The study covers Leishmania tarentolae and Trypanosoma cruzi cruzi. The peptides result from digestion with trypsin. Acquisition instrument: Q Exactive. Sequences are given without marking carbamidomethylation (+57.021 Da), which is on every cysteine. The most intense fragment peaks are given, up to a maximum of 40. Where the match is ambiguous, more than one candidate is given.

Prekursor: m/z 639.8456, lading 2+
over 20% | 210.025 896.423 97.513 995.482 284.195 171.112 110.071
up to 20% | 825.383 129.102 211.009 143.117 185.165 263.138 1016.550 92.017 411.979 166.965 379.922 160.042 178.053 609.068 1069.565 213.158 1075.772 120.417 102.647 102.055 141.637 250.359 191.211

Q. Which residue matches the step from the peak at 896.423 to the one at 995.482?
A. The gap comes to 99.059. The residue that fits is valine (V), residue mass 99.068.

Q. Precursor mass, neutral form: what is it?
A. A neutral mass of 1277.677 Da follows from (m/z − 1.00728) × 2.

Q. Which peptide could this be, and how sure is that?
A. AVIVAYDRQPF (prob. 99%)

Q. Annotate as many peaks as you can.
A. 263.138 y2, 825.383 y6, 896.423 y7, 995.482 y8, 171.112 b2, 284.195 b3, 1016.550 b9, 143.117 a2

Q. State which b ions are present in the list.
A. b2, b3 and b9.

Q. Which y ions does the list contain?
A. y2, y6, y7 and y8.

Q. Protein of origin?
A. Uncharacterized protein (C3747_136g108, A0A2V2W9E3, Trypanosoma cruzi), residues 894 to 904 (shared; other genes: 3).

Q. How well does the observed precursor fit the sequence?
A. From the calculated m/z, 639.8457, an error of -0.1 ppm follows.